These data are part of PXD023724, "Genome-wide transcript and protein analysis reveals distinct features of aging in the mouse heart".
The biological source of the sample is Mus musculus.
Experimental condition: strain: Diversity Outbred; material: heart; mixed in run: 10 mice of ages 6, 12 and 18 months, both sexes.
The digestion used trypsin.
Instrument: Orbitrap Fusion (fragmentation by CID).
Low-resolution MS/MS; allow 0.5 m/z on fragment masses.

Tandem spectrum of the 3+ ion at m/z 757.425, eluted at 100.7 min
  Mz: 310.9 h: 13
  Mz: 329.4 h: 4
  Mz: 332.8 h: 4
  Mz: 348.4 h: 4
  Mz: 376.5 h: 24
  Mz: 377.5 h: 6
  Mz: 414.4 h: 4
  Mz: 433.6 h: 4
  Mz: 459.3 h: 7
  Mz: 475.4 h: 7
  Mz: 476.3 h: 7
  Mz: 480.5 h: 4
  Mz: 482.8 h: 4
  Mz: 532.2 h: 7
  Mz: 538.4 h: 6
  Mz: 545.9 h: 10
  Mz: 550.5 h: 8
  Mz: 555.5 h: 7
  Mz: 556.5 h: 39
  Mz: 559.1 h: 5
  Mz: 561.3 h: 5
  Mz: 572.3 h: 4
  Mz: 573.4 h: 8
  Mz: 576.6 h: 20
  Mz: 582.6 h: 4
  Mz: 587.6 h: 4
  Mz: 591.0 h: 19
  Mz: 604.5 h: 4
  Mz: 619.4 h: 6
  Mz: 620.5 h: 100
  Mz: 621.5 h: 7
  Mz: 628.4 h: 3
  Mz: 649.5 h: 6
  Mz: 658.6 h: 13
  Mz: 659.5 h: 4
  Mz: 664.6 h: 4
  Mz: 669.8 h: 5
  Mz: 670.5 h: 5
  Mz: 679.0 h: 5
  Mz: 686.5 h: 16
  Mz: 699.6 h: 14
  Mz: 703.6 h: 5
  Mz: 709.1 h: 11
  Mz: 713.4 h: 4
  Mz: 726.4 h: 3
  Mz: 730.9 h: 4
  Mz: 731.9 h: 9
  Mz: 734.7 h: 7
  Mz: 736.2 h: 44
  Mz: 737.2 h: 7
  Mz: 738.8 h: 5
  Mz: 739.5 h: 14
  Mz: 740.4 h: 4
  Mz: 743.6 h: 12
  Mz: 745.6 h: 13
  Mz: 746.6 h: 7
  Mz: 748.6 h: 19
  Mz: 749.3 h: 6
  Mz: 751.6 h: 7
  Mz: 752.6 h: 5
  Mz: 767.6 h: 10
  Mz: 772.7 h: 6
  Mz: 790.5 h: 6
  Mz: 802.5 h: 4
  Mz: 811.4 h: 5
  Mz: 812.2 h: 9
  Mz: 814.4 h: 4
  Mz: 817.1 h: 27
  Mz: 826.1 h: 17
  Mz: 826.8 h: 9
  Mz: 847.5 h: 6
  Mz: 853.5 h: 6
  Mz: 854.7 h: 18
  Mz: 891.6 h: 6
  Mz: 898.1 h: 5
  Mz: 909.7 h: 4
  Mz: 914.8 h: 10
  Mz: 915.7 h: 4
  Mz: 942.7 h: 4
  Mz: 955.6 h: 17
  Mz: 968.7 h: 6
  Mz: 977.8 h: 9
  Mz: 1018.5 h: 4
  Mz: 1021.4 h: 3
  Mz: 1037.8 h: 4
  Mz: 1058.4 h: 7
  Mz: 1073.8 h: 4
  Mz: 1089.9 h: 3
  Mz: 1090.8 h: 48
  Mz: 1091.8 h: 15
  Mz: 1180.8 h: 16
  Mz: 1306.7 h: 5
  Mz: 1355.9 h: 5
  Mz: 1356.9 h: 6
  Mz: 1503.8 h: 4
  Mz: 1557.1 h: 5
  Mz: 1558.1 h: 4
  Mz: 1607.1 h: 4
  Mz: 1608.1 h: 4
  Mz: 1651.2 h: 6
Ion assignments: 310.9 is y3 2+ | 332.8 is b3 2+ | 376.5 is y1 | 377.5 is y1 13C | 545.9 is b7 2+ | 591.0 is y8 2+ | 620.5 is y3 | 621.5 is y3 13C | 658.6 is b9 2+ | 664.6 is b3 | 709.1 is b10 2+ | 743.6 is b11-H2O 2+ | 767.6 is y4 | 817.1 is b12-H2O 2+ | 826.1 is b12 2+ | 854.7 is y5 | 955.6 is y6 | 977.8 is b6 | 1090.8 is b7 | 1091.8 is b7 13C | 1180.8 is y8 | 1607.1 is y12 | 1608.1 is y12 13C | 1651.2 is b12
Candidate peptides:
#1 [TMT6plex]-YRDTVLLPQTSFPM[Oxidation]K[TMT6plex] (prob. 99%)
PTMs: a TMT 6/10/11-plex tag on the N-terminus, oxidation on M14 and a TMT 6/10/11-plex tag on K15 | Formula: C98[13C]8H170N22[15N]2O28S | Calculated mass: 2269.2546 Da | Matched intensity: 43% | Bond coverage: 8 of 14 | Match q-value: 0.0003 | Protein: Isoleucine--tRNA ligase, mitochondrial (Iars2, Q8BIJ6) | Residues: 60-74 | Neutral mass: 2269.253 Da